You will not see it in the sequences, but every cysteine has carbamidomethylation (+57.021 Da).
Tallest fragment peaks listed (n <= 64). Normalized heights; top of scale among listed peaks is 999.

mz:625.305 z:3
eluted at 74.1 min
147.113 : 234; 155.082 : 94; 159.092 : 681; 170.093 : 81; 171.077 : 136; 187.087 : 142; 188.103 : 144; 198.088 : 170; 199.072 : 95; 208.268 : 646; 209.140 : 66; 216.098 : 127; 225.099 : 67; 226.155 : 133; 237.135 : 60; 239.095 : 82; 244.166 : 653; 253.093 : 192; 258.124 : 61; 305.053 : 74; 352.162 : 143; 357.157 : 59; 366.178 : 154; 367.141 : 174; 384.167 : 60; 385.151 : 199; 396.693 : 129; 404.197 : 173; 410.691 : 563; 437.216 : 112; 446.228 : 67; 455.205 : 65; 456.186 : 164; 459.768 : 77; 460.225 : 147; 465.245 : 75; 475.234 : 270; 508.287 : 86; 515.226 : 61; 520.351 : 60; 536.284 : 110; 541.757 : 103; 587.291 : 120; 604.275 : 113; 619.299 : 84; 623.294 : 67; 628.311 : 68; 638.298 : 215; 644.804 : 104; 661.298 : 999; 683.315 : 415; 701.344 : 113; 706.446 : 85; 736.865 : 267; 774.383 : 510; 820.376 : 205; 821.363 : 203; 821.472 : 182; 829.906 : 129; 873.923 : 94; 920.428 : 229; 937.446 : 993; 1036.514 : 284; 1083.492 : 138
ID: QSWAIDHVYIGEACPK
Conf.: confident, 99%
Could also be: n/a
Modified residues: only the fixed ones
Chemical formula: C84H124N22O25S
Calculated mass: 1872.8829 Da
Bond coverage: 14 of 15
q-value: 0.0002
Protein match: Reelin (Reln, Q60841)
Location: 3219-3234
Measured neutral mass: 1872.893 Da
Residues the ladder does not order: Q1-S2
Fragment matches: y1+ = 147.113, immonium W = 159.092, a2+ = 188.103, b2-H2O+ = 198.088, b2-NH3+ = 199.072, HV-CO internal = 209.140, b2+ = 216.098, DH-CO internal = 225.099, y2-H2O+ = 226.155, HV internal = 237.135, y2+ = 244.166, DH internal = 253.093, WA internal = 258.124, DHV internal = 352.162, IDH internal = 366.178, b3-H2O+ = 384.167, b3-NH3+ = 385.151, y3+ = 404.197, b7-H2O++ = 410.691, AIDH internal = 437.216, b4-H2O+ = 455.205, b4-NH3+ = 456.186, b8-H2O++ = 460.225, IDHV internal = 465.245, y4+ = 475.234, DHVY internal = 515.226, b9-H2O++ = 541.757, y10++ = 587.291, y5+ = 604.275, parent-H2O+++ = 619.299, y11++ = 644.804, y6+ = 661.298, b6-H2O+ = 683.315, y12++ = 701.344, y13++ = 736.865, y7+ = 774.383, b7-H2O+ = 820.376, b7-NH3+ = 821.363, y14++ = 829.906, b8-NH3+ = 920.428, b8+ = 937.446, y9+ = 1036.514, b9-NH3+ = 1083.492

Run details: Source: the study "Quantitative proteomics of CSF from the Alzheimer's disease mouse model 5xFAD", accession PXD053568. Species: Mus musculus. Sample details: material: cerebrospinal fluid. Enzymatic digestion was performed using trypsin. The fragmentation method was HCD, and the measurements were made on Q Exactive HF.